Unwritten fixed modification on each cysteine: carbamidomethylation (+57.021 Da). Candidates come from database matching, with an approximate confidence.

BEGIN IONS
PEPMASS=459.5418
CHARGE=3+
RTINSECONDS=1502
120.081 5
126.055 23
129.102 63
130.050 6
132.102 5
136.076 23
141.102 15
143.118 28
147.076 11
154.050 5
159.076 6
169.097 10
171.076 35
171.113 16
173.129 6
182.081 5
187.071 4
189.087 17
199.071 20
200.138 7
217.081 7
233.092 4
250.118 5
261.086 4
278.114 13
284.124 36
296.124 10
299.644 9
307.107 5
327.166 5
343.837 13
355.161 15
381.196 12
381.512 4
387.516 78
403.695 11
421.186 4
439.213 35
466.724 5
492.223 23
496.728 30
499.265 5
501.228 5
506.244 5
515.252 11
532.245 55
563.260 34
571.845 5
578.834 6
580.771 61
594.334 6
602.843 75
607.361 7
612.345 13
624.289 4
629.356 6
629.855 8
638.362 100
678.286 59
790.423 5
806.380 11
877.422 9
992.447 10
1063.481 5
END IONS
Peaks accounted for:
421.186  y3+ +RDM
492.223  y4+ +A
563.260  y5+ +A
678.286  y6+ +D
806.380  y7+ +K
403.695  y7++
877.422  y8+ +A
439.213  y8++
992.447  y9+ +D
496.728  y9++
1063.481  y10+ +A
532.245  y10++
580.771  y11++ +P
387.516  y11+++
624.289  y12++ +S
217.081  b2+ +ES
199.071  b2-H2O+
296.124  b3-H2O+
189.087  a2+
284.124  internal PAD
355.161  internal PADA
Potential peptides:
- ESPADAKDAARDM (confidence 99%)
Modifications: none
Elemental formula: C54H89N17O23S
Error: -0.2 ppm
Intensity explained: 47%
Cleavages seen: 10 of 12
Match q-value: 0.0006
Stretches of unproven order: R11-M13

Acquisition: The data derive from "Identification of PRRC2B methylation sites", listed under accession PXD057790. In terms of species, the sample is from Homo sapiens. The sample: strain: HEK 293T; extract: chymotrypsin digest. enzyme=chymotrypsin. Fragmentation: HCD; instrument: Q Exactive.